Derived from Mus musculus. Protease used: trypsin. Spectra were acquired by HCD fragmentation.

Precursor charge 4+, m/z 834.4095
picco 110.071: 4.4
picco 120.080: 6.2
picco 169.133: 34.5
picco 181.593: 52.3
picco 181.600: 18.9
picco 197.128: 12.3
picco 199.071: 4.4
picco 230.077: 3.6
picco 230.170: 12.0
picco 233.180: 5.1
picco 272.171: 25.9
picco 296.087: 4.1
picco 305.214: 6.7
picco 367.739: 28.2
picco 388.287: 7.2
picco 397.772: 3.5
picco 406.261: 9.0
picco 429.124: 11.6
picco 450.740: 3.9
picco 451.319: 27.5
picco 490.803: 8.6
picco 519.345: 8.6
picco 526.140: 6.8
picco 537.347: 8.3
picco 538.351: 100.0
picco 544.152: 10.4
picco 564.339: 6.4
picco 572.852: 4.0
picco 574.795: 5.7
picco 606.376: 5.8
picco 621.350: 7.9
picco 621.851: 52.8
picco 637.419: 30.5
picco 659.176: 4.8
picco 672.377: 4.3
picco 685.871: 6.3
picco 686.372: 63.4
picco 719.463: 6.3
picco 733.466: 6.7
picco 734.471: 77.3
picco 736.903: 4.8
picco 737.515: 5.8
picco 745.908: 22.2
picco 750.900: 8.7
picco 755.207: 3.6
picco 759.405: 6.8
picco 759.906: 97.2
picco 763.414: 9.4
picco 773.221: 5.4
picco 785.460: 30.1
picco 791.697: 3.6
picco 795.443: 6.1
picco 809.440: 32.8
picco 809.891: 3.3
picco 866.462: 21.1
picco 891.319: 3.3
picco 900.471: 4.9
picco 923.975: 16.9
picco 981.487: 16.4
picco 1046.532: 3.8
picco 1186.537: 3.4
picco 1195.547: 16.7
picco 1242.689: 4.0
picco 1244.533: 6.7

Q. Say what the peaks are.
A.
120.08 → F immonium
169.13 → int PV-CO
197.13 → int PV
230.08 → int ND
305.21 → tag ion
367.74 → y4 2+
397.77 → b2 2+
451.32 → y1
490.80 → b4 2+
538.35 → y2
564.34 → b5 2+
621.85 → b6 2+
637.42 → y3
686.37 → b7 2+
734.47 → y4
737.52 → b1
750.90 → b8-H2O 2+
759.91 → b8 2+
809.44 → b9 2+
866.46 → b10 2+
923.98 → b11 2+
981.49 → b12 2+
1195.55 → b16-H3PO4 2+
1242.69 → b6
1244.53 → b16 2+

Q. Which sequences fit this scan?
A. (tmtpro)-K(tmtpro)GGEFDEFVNDDT(ph)DDDLPVSK(tmtpro)
Probability correct: 0.99